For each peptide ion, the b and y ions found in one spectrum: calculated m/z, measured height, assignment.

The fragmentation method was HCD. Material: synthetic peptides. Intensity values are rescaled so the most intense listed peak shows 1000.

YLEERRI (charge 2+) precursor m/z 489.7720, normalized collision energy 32
132.1019	659 [y1]
277.1547	512 [b2]
287.1770	1000 [y4++]
351.6983	317 [y5++]
408.2403	415 [y6++]
424.2247	537 [b6++]
702.3893	317 [y5]
815.4734	463 [y6]
847.4421	512 [b6]

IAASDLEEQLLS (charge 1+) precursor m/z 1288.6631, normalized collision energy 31
185.1284	140 [b2]
458.2245	720 [b5]
571.3086	340 [b6]
700.3512	360 [b7]
829.3938	380 [b8]
957.4524	1000 [b9]
1070.5364	410 [b10]

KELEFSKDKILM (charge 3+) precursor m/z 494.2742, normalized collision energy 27
150.0583	1000 [y1]
263.1424	450 [y2]
371.2289	70 [b3]
417.7413	100 [y7++]
491.2755	280 [y8++]
500.2715	210 [b4]
553.2980	250 [b9++]
555.7968	120 [y9++]
609.8401	710 [b10++]
612.3389	380 [y10++]
619.3484	330 [y5]
647.3399	140 [b5]
666.3821	740 [b11++]
676.8602	760 [y11++]
734.3719	120 [b6]
747.4433	120 [y6]
834.4753	110 [y7]
977.4938	90 [b8]

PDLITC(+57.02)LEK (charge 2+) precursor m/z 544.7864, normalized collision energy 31
147.1128	110 [y1]
213.0870	1000 [b2]
276.1554	100 [y2]
326.1711	630 [b3]
389.2395	110 [y3]
439.2551	90 [b4]
540.3028	30 [b5]
549.2701	180 [y4]
650.3178	890 [y5]
700.3334	50 [b6]
763.4019	630 [y6]
876.4859	770 [y7]
942.4601	20 [b8]
991.5129	910 [y8]

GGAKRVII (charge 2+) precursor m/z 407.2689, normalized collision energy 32
115.0502	435 [b2]
132.1019	1000 [y1]
235.6453	391 [b5++]
245.1860	348 [y2]
285.1795	435 [b6++]
341.7216	652 [b7++]
350.2474	391 [y6++]
378.7581	348 [y7++]
470.2834	478 [b5]
500.3555	609 [y4]
569.3518	826 [b6]
628.4504	696 [y5]
682.4359	478 [b7]
699.4875	478 [y6]

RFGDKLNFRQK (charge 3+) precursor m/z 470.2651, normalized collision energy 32
147.1128	290 [y1]
304.1768	80 [b2]
346.6956	60 [y5++]
359.2057	300 [b6++]
361.1983	140 [b3]
403.2376	70 [y6++]
431.2725	90 [y3]
467.2851	110 [y7++]
476.2252	950 [b4]
567.8120	90 [b9++]
578.3409	410 [y4]
604.3202	780 [b5]
631.8412	220 [b10++]
692.3839	1000 [y5]
717.4042	60 [b6]
805.4679	290 [y6]

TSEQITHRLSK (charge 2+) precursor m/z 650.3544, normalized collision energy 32
147.1128	130 [y1]
189.0870	230 [b2]
234.1448	150 [y2]
318.1296	70 [b3]
347.2289	110 [y3]
446.1881	440 [b4]
477.2436	230 [b8++]
491.7932	180 [y8++]
503.3300	310 [y4]
533.7856	110 [b9++]
556.3146	380 [y9++]
559.2722	100 [b5]
577.3016	340 [b10++]
599.8306	300 [y10++]
640.3889	410 [y5]
660.3199	50 [b6]
741.4366	1000 [y6]
797.3788	70 [b7]
854.5207	630 [y7]
953.4799	110 [b8]
982.5792	200 [y8]
1066.5640	90 [b9]
1111.6218	170 [y9]
1153.5961	50 [b10]

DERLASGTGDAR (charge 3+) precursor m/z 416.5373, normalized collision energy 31
175.1190	204 [y1]
201.0926	20 [b3++]
245.0768	20 [b2]
246.1561	1000 [y2]
260.1297	61 [y5++]
361.1830	184 [y3]
401.1779	326 [b3]
418.2045	612 [y4]
502.2676	41 [y10++]
514.2620	347 [b4]
519.2521	163 [y5]
576.2736	204 [y6]
585.2991	367 [b5]
663.3057	143 [y7]
672.3311	143 [b6]
729.3526	224 [b7]

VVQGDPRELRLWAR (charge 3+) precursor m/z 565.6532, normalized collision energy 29
175.1190	114 [y1]
199.1441	114 [b2]
327.2027	57 [b3]
407.7560	771 [y6++]
499.2511	143 [b5]
575.8200	29 [b10++]
598.8542	1000 [y9++]
684.8784	86 [y11++]
748.9077	257 [y12++]
760.9202	29 [b13++]
798.4419	57 [y13++]
881.4476	200 [b8]

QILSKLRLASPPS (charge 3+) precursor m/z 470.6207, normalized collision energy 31
106.0499	40 [y1]
203.1026	290 [y2]
242.1499	250 [b2]
300.1554	120 [y3]
355.2340	70 [b3]
420.2767	50 [b7++]
442.2660	30 [b4]
476.8188	30 [b8++]
512.3373	70 [b9++]
528.3140	10 [y10++]
555.8533	1000 [b10++]
584.8561	10 [y11++]
604.3797	90 [b11++]

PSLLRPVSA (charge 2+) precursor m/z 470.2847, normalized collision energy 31
177.0870	80 [y2]
185.0921	170 [b2]
284.1843	10 [b5++]
298.1761	40 [b3]
332.7107	20 [b6++]
373.2082	40 [y4]
382.2449	30 [b7++]
425.7609	10 [b8++]
529.3093	100 [y5]
567.3613	40 [b5]
642.3933	280 [y6]
755.4774	410 [y7]
763.4825	40 [b7]
842.5094	1000 [y8]

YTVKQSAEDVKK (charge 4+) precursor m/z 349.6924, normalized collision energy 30
147.1128	833 [y1]
187.6417	1000 [y3++]
245.1552	83 [y4++]
265.1183	167 [b2]
275.2078	833 [y2]
309.6765	42 [y5++]
344.8610	83 [y9+++]
345.1951	83 [y6++]
374.2762	417 [y3]
388.7111	125 [y7++]
489.3031	542 [y4]
516.7878	333 [y9++]
566.3220	83 [y10++]
618.3457	458 [y5]
689.3828	208 [y6]
776.4149	208 [y7]
904.4734	125 [y8]